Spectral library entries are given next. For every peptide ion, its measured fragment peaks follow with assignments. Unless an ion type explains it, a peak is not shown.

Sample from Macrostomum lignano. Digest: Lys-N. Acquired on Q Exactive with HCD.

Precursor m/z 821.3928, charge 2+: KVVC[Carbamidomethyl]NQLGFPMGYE
1331.665 / 6.38 = b12
1046.547 / 41.11 = b9
1029.526 / 9.80 = b9-NH3
1028.536 / 5.78 = b9-H2O
1018.554 / 8.66 = a9
899.480 / 14.89 = b8
842.459 / 8.20 = b7
596.240 / 80.18 = y5
502.208 / 6.49 = internal-VC[Carbamidomethyl]NQ
499.186 / 10.27 = y4
449.186 / 19.70 = internal-PMGY
403.140 / 8.91 = internal-C[Carbamidomethyl]NQ
368.145 / 8.10 = y3
352.134 / 6.15 = internal-MGY
327.239 / 6.09 = b3
311.124 / 29.54 = y2
286.122 / 59.81 = internal-PMG
148.061 / 39.38 = y1
136.076 / 100.00 = immonium Y
130.050 / 8.99 = y1-H2O
120.081 / 51.71 = immonium F
102.056 / 9.36 = immonium E
101.072 / 8.53 = immonium Q
Posterior probability: 99%

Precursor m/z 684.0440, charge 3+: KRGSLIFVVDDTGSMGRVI
1248.626 / 8.34 = y12
1149.558 / 44.95 = y11
1131.545 / 8.38 = y11-H2O
1050.490 / 93.90 = y10
1032.477 / 14.82 = y10-H2O
1000.631 / 9.84 = b9
972.633 / 6.56 = a9
935.462 / 50.78 = y9
917.448 / 7.39 = y9-H2O
901.563 / 59.42 = b8
873.568 / 30.47 = a8
820.435 / 72.71 = y8
802.495 / 62.40 = b7
774.501 / 16.70 = a7
719.388 / 90.87 = y7
662.366 / 33.33 = y6
655.426 / 43.21 = b6
627.431 / 15.94 = a6
615.847 / 9.02 = b11²⁺
575.334 / 23.07 = y5
558.334 / 8.63 = b10²⁺
542.342 / 15.89 = b5
500.820 / 6.68 = b9²⁺
451.285 / 49.29 = b8²⁺
444.293 / 33.72 = y4
401.751 / 35.82 = b7²⁺
330.129 / 9.16 = internal-VDD
328.216 / 7.43 = b6²⁺
261.160 / 7.54 = internal-IF
247.144 / 22.39 = internal-FV
233.165 / 8.00 = internal-IF-CO
219.150 / 34.40 = internal-FV-CO
217.082 / 7.83 = internal-DT
215.103 / 10.12 = internal-VD
199.144 / 8.07 = internal-VV
171.149 / 15.04 = internal-VV-CO
120.081 / 100.00 = immonium F
Posterior probability: 99%

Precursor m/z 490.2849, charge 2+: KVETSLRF
851.464 / 69.09 = y7
752.395 / 100.00 = y6
734.385 / 10.77 = y6-H2O
623.352 / 33.66 = y5
522.305 / 8.16 = y4
481.770 / 9.14 = parent-NH3²⁺
322.190 / 4.16 = y2
305.161 / 6.71 = y2-NH3
228.171 / 7.66 = b2
211.145 / 8.52 = b2-NH3
210.161 / 7.10 = b2-H2O
200.176 / 4.33 = a2
166.087 / 16.43 = y1
120.081 / 38.70 = immonium F
112.088 / 4.14 = immonium R-NH3
102.056 / 7.14 = immonium E
101.108 / 10.43 = a1
Posterior probability: 99%

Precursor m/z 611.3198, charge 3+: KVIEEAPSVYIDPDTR
1116.595 / 8.03 = b10
953.531 / 22.07 = b9
935.521 / 6.45 = b9-H2O
879.422 / 20.91 = y7
854.463 / 13.33 = b8
836.453 / 17.13 = b8-H2O
716.359 / 21.11 = y6
670.378 / 23.10 = b6
652.369 / 3.49 = b6-H2O
642.384 / 3.75 = a6
603.274 / 31.64 = y5
599.341 / 6.43 = b5
488.247 / 98.54 = y4
471.219 / 4.29 = y4-NH3
443.215 / 4.06 = internal-IEEA
341.256 / 3.59 = b3
330.129 / 3.49 = internal-EEA
284.160 / 4.01 = internal-PSV
277.155 / 3.59 = internal-YI
276.167 / 100.00 = y2
266.150 / 3.93 = internal-PSV-H2O
249.160 / 18.74 = internal-YI-CO
244.627 / 7.88 = y4²⁺
229.119 / 4.15 = internal-ID
228.171 / 6.40 = b2
211.145 / 3.57 = b2-NH3
201.124 / 6.25 = internal-ID-CO
187.108 / 4.59 = internal-SV
185.092 / 5.60 = internal-PS
175.119 / 6.29 = y1
169.098 / 5.51 = internal-AP
167.082 / 7.73 = internal-PS-H2O
136.076 / 92.97 = immonium Y
102.056 / 3.41 = immonium E
Posterior probability: 99%

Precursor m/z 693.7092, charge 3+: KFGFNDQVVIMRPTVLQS
1143.660 / 11.67 = y10
1044.589 / 23.04 = y9
1035.526 / 16.73 = b9
936.457 / 45.56 = b8
931.505 / 15.58 = y8
923.508 / 30.52 = b16²⁺
866.966 / 52.51 = b15²⁺
837.390 / 38.37 = b7
817.431 / 30.37 = b14²⁺
808.426 / 11.45 = b14-H2O²⁺
718.380 / 15.35 = b12²⁺
709.333 / 20.05 = b6
355.169 / 10.66 = b6²⁺
276.171 / 14.97 = b2
242.150 / 30.80 = internal-LQ
234.109 / 34.08 = y2
217.082 / 60.89 = y2-NH3
216.098 / 79.63 = y2-H2O
120.081 / 100.00 = immonium F
106.050 / 46.42 = y1
101.072 / 74.35 = immonium Q
Posterior probability: 99%